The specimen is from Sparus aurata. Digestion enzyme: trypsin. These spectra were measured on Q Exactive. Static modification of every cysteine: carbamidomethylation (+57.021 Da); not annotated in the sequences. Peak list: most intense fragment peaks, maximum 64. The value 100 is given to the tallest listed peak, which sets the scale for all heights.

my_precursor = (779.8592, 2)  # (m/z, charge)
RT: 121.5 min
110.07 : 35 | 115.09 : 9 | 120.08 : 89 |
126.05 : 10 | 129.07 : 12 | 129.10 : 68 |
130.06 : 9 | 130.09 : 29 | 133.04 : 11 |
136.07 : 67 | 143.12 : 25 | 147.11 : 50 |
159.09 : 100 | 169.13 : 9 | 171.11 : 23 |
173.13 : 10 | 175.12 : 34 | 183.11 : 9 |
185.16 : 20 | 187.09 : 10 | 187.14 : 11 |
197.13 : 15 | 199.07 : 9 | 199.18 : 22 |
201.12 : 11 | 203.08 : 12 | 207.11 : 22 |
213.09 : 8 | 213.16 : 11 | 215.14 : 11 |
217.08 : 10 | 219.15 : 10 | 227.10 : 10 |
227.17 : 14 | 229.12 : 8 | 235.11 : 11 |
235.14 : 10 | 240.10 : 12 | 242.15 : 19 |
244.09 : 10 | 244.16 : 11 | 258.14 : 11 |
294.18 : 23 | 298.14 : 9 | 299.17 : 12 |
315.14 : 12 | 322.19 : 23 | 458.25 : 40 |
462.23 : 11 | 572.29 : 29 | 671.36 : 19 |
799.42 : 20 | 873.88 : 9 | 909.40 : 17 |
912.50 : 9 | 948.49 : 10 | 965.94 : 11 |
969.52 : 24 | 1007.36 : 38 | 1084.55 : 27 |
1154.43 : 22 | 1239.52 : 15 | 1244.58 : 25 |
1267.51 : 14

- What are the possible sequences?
  1. AGWCDGLQVNPWR, 0.90

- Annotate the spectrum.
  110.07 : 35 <?> | 115.09 : 9 <?> | 120.08 : 89 <?> |
126.05 : 10 <?> | 129.07 : 12 <b2> | 129.10 : 68 <?> |
130.06 : 9 <?> | 130.09 : 29 <?> | 133.04 : 11 <immonium C(cam)> |
136.07 : 67 <?> | 143.12 : 25 <?> | 147.11 : 50 <?> |
159.09 : 100 <immonium W> | 169.13 : 9 <?> | 171.11 : 23 <?> |
173.13 : 10 <?> | 175.12 : 34 <y1> | 183.11 : 9 <?> |
185.16 : 20 <?> | 187.09 : 10 <?> | 187.14 : 11 <?> |
197.13 : 15 <?> | 199.07 : 9 <?> | 199.18 : 22 <?> |
201.12 : 11 <?> | 203.08 : 12 <?> | 207.11 : 22 <?> |
213.09 : 8 <?> | 213.16 : 11 <?> | 215.14 : 11 <?> |
217.08 : 10 <?> | 219.15 : 10 <?> | 227.10 : 10 <?> |
227.17 : 14 <?> | 229.12 : 8 <?> | 235.11 : 11 <?> |
235.14 : 10 <?> | 240.10 : 12 <?> | 242.15 : 19 <?> |
244.09 : 10 <?> | 244.16 : 11 <?> | 258.14 : 11 <?> |
294.18 : 23 <?> | 298.14 : 9 <?> | 299.17 : 12 <int GLQ> |
315.14 : 12 <b3> | 322.19 : 23 <?> | 458.25 : 40 <y3> |
462.23 : 11 <?> | 572.29 : 29 <y4> | 671.36 : 19 <y5> |
799.42 : 20 <y6> | 873.88 : 9 <?> | 909.40 : 17 <?> |
912.50 : 9 <y7> | 948.49 : 10 <?> | 965.94 : 11 <?> |
969.52 : 24 <y8> | 1007.36 : 38 <?> | 1084.55 : 27 <y9> |
1154.43 : 22 <?> | 1239.52 : 15 <?> | 1244.58 : 25 <y10> |
1267.51 : 14 <?>

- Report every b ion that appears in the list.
  b2 and b3.